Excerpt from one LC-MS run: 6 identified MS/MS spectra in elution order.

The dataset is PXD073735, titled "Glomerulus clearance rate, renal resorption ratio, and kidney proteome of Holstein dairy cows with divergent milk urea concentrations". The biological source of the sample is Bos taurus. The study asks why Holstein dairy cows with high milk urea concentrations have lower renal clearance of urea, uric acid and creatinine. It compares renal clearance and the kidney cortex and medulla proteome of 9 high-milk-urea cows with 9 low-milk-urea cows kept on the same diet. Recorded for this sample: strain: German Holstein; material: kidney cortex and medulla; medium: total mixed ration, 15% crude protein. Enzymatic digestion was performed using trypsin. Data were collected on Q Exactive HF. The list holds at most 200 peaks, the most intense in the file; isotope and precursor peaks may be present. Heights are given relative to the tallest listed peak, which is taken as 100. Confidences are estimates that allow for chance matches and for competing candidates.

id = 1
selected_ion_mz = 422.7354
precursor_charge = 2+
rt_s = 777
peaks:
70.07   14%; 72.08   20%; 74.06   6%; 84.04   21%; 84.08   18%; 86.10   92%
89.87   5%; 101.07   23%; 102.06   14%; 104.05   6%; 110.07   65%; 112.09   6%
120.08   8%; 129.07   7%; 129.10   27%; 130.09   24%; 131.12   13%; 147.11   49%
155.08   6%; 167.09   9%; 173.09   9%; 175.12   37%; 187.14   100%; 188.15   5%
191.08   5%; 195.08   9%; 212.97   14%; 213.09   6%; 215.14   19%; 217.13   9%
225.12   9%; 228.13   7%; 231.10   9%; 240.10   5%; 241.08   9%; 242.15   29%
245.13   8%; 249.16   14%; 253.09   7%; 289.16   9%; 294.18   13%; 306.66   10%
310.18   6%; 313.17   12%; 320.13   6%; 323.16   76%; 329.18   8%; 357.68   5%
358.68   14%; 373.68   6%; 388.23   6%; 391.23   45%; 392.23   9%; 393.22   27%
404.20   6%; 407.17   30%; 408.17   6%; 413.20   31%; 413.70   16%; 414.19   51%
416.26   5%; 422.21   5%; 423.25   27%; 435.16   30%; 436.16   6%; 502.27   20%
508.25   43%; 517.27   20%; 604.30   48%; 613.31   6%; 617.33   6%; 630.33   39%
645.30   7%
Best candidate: TLQNVNR
How sure: very strong, 98%
Other contenders: none found
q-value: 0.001
Stretches of unproven order: T1-L2
Explained peaks: 72.08 imm V, 74.06 a1, 84.04 imm Q-NH3, 86.10 imm L/I, 101.07 imm Q, 112.09 imm R-NH3, 175.12 y1, 187.14 a2, 188.15 a2 M+1, 215.14 b2, 289.16 y2, 388.23 y3, 502.27 y4, 613.31 y5-NH3, 630.33 y5

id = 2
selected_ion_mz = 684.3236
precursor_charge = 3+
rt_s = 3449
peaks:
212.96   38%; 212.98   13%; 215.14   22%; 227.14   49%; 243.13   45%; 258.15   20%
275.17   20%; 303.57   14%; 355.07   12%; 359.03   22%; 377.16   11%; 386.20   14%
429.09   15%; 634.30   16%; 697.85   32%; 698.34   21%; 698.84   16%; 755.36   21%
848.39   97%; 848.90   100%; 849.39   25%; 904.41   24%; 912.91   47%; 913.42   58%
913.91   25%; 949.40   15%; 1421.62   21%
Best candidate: (+42.01)-ALEGEDVRDYNLTEEQK
How sure: strong, 90%
Other contenders: none found
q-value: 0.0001
Stretches of unproven order: A1-L2, G4-E5, V7-L12, T13-E15, Q16-K17
Explained peaks: 215.14 int(LT), 227.14 b2, 243.13 int(LE), 258.15 y2-NH3, 275.17 y2, 386.20 y3-H2O, 634.30 y5, 697.85 y11++, 698.34 y11++ M+1, 698.84 y11++ M+2, 755.36 y12++, 848.39 y14++, 848.90 y14++ M+1, 849.39 y14++ M+2, 912.91 y15++

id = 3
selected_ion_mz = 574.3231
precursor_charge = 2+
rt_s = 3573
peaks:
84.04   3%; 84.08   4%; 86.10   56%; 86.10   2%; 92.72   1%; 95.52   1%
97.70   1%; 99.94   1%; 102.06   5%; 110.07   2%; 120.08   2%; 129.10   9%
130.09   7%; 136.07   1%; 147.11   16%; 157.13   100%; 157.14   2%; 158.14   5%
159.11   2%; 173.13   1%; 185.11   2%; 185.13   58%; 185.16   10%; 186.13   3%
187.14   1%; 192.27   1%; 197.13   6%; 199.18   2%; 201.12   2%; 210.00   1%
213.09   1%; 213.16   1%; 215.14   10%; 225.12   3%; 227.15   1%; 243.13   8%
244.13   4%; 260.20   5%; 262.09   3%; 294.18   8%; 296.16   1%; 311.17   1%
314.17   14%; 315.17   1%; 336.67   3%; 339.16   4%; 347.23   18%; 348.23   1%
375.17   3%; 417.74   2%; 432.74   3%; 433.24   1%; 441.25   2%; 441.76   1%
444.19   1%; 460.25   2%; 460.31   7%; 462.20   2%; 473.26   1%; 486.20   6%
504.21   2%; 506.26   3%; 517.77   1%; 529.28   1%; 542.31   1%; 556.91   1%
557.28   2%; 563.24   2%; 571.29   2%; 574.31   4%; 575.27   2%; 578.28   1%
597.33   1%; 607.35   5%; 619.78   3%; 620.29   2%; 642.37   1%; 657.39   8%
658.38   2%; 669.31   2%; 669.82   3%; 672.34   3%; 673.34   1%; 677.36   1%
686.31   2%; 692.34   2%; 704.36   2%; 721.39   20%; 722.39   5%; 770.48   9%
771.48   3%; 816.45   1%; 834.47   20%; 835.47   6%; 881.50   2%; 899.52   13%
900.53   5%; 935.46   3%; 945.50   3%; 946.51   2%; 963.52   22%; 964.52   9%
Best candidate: ALELNM(+15.99)ISLK
How sure: very strong, 99%
Other contenders: none found
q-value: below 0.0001
Stretches of unproven order: A1-L2
Explained peaks: 84.04 imm E-H2O, 84.08 imm K-NH3, 86.10 imm L/I, 102.06 imm E, 129.10 y1-H2O, 130.09 y1-NH3, 147.11 y1, 157.13 a2, 158.14 a2 M+1, 173.13 int(IS-CO), 185.13 b2, 186.13 b2 M+1, 201.12 int(IS), 215.14 int(LE-CO), 225.12 int(LE-H2O), 243.13 int(LE), 260.20 y2, 262.09 int(NM(+15.99)), 296.16 b3-H2O, 314.17 b3, 315.17 b3 M+1, 347.23 y3, 348.23 y3 M+1, 375.17 int(LNM(+15.99)), 417.74 y7++, 460.31 y4, 462.20 int(NM(+15.99)IS), 473.26 y8-H2O++, 607.35 y5, 657.39 y6-CH4SO, 704.36 y6-NH3, 721.39 y6, 722.39 y6 M+1, 770.48 y7-CH4SO, 771.48 y7-CH4SO M+1, 834.47 y7, 835.47 y7 M+1, 899.52 y8-CH4SO, 900.53 y8-CH4SO M+1, 945.50 y8-H2O, 963.52 y8, 964.52 y8 M+1

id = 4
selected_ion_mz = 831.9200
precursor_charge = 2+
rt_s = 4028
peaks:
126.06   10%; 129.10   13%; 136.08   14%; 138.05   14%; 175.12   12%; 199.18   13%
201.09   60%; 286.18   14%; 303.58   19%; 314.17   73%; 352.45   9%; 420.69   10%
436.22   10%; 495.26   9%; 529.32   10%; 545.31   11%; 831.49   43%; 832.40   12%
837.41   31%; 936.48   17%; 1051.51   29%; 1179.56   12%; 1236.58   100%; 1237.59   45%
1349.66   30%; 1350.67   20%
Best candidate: AEIIGQDVYEQLER
How sure: very strong, 99%
Other contenders: none found
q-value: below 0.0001
Stretches of unproven order: A1-E2, Y9-E10, Q11-E13
Explained peaks: 136.08 imm Y, 175.12 y1, 201.09 b2, 286.18 a3, 314.17 b3, 545.31 y4, 837.41 y6, 936.48 y7, 1051.51 y8, 1179.56 y9, 1236.58 y10, 1237.59 y10 M+1, 1349.66 y11, 1350.67 y11 M+1

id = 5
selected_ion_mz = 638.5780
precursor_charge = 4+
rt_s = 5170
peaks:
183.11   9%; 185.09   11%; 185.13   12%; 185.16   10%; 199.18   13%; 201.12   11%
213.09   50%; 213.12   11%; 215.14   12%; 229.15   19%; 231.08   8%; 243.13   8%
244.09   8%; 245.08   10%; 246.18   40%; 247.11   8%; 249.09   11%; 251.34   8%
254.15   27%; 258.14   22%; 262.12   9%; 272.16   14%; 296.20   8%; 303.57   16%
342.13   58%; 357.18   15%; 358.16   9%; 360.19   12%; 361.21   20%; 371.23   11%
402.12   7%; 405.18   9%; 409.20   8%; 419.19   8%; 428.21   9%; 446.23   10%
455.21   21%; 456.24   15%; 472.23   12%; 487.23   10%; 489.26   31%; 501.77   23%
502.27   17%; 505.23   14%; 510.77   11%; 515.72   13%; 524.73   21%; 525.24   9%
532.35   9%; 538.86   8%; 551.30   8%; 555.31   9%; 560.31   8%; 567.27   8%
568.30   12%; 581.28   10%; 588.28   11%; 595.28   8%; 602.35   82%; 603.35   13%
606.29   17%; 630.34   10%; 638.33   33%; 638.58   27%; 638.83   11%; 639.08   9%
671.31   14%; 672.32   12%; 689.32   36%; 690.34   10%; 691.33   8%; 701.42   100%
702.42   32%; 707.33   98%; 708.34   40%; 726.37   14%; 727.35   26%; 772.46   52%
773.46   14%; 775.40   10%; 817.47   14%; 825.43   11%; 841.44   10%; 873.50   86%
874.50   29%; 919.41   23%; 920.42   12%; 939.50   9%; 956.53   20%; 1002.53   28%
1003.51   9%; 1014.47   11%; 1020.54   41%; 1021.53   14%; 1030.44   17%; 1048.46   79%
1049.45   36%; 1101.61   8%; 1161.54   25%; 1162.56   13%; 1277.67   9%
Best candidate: GGFKDTTPDELLSAVM(+15.99)TAVLQDVK
How sure: very strong, 99%
Other contenders: none found
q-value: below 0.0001
Stretches of unproven order: G1-F3, K4-D5, P8-D9, S13-A14, V23-K24
Explained peaks: 183.11 int(LS-H2O), 185.09 int(PD-CO), 201.12 int(LS), 213.09 int(PD), 215.14 int(EL-CO), 229.15 y2-NH3, 231.08 int(M(+15.99)T-H2O), 243.13 int(EL), 244.09 int(QD), 245.08 int(DE), 246.18 y2, 247.11 int(VM(+15.99)), 249.09 int(M(+15.99)T), 254.15 int(LSA-H2O), 258.14 int(SAV), 262.12 b3, 272.16 int(LSA), 342.13 int(PDE), 358.16 int(DEL), 361.21 y3, 371.23 int(LSAV), 405.18 int(SAVM(+15.99)), 419.19 int(AVM(+15.99)T), 446.23 int(KDTT), 455.21 int(PDEL), 456.24 int(VLQD), 472.23 y4-NH3, 487.23 b5-H2O, 489.26 y4, 501.77 y9-H2O++, 502.27 y9-H2O++ M+1, 505.23 b5, 510.77 y9++, 515.72 b10-H2O++, 524.73 b10++, 551.30 y10-H2O++, 560.31 y10++, 568.30 int(PDELL), 581.28 b11++, 588.28 b6-H2O, 602.35 y5, 603.35 y5 M+1, 606.29 b6, 630.34 y12-H2O++, 638.58 parent++++, 638.83 parent++++ M+1, 639.08 parent++++ M+2, 689.32 b7-H2O, 701.42 y6, 702.42 y6 M+1, 707.33 b7, 708.34 b7 M+1, 772.46 y7, 773.46 y7 M+1, 873.50 y8, 874.50 y8 M+1, 919.41 b9, 920.42 b9 M+1, 1002.53 y9-H2O, 1003.51 y9-NH3, 1020.54 y9, 1021.53 y9 M+1, 1030.44 b10-H2O, 1048.46 b10, 1049.45 b10 M+1, 1101.61 y10-H2O, 1161.54 b11, 1277.67 y12

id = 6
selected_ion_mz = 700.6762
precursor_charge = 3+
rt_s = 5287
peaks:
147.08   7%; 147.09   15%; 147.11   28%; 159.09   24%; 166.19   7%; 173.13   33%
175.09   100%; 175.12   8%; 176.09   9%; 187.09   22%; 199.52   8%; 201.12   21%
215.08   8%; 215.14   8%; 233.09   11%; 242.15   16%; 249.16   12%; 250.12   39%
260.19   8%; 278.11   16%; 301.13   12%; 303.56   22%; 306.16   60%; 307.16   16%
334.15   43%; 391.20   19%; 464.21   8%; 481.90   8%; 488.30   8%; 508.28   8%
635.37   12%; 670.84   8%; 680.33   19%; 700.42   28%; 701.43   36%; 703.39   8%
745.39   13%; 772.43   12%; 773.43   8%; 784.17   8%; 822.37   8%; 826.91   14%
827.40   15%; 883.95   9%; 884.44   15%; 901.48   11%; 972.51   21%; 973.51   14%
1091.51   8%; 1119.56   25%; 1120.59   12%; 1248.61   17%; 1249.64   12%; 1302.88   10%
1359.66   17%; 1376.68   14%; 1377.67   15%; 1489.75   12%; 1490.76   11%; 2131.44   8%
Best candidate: FWNYLQEFAEHFDLLK
How sure: very strong, 99%
Other contenders: none found
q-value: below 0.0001
Stretches of unproven order: F1-W2, D13-L14
Explained peaks: 147.11 y1, 159.09 imm W, 242.15 int(LQ), 250.12 int(NY-CO), 260.19 y2, 278.11 int(NY), 301.13 int(WN), 306.16 a2, 307.16 a2 M+1, 334.15 b2, 391.20 int(NYL), 488.30 y4, 635.37 y5, 680.33 y11-NH3++, 745.39 y12++, 772.43 y6, 826.91 y13++, 883.95 y14++, 884.44 y7-NH3, 901.48 y7, 972.51 y8, 973.51 y8 M+1, 1119.56 y9, 1248.61 y10, 1359.66 y11-NH3, 1376.68 y11, 1377.67 y11 M+1, 1489.75 y12, 1490.76 y12 M+1